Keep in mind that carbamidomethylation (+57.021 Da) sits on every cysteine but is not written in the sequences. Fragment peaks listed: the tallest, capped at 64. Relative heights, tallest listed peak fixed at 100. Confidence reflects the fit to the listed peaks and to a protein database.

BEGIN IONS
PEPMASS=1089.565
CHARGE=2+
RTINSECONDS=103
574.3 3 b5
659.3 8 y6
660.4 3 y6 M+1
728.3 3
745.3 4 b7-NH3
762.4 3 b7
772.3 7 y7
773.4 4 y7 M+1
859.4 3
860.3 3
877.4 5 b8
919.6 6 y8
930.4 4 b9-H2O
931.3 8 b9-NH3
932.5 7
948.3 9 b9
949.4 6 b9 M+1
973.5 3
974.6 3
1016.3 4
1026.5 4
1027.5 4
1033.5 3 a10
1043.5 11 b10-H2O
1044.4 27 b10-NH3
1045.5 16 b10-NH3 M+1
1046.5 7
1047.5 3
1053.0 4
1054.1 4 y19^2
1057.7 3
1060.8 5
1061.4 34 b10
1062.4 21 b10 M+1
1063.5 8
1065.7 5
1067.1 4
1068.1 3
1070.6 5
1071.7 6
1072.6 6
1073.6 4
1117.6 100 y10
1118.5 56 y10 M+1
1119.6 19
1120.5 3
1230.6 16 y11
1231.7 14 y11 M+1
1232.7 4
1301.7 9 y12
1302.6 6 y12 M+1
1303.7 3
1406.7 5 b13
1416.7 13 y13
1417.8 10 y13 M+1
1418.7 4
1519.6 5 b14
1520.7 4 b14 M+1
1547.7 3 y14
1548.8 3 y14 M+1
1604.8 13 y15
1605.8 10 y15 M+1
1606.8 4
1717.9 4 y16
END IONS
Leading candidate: ANQFLGMDALPTFIANDVIK [0.99]
Modifications: none
Calculated mass: 2177.1191 Da
Matched intensity: 77%
Backbone bonds with an ion: 11 of 19
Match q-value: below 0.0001
Measured neutral mass: 2177.115 Da

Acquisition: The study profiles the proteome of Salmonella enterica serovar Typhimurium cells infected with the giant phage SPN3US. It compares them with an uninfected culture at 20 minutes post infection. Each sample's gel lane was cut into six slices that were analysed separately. The protease here was trypsin. Run on LTQ Orbitrap Velos. Fragment tolerance: 0.5 m/z.